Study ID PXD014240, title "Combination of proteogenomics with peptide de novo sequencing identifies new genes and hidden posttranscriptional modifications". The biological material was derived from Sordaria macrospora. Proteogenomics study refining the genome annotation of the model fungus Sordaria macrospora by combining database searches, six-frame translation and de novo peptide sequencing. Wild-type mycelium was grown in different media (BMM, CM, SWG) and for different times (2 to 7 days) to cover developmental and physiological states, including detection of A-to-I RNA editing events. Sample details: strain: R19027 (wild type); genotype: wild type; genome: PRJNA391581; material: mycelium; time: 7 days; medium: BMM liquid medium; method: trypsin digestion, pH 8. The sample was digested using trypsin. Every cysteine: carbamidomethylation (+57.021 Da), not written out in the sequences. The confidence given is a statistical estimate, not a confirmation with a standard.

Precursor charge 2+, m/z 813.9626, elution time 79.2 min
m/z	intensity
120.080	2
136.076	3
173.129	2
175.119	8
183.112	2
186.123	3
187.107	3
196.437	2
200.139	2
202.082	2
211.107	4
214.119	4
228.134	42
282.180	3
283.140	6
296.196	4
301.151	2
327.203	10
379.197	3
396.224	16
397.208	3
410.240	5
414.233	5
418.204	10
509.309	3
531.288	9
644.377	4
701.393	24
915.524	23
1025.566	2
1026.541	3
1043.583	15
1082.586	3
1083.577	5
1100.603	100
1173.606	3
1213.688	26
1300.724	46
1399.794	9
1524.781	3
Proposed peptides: {"INVSIGQTLGLLGADR": "confident, 99%"}
Modified residues: none
Molecular formula: C70H123N21O23
Theoretical neutral mass: 1625.9101 Da
Error: +0.4 ppm
Intensity explained: 91%
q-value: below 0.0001
Organism: Sordaria macrospora
Measured neutral mass: 1625.911 Da
Order not fixed by the main ion series: I1-N2, T8-L9, G13-D15
Fragment ions: 1100.603 (y11) | 1300.724 (y13) | 228.134 (b2) | 1213.688 (y12) | 701.393 (y7) | 915.524 (y9) | 396.224 (b4-H2O) | 1043.583 (y10) | 327.203 (b3) | 418.204 (y4) | 1399.794 (y14) | 531.288 (y5) | 175.119 (y1) | 283.140 (internal NVS-H2O) | 414.233 (b4) | 1083.577 (y11-NH3) | 211.107 (b2-NH3) | 644.377 (y6) | 214.119 (internal NV) | 1082.586 (y11-H2O) | 186.123 (internal NV-CO) | 397.208 (b4-NH3) | 509.309 (b5-H2O) | 187.107 (internal VS) | 301.151 (internal NVS) | 1025.566 (y10-H2O) | 200.139 (a2)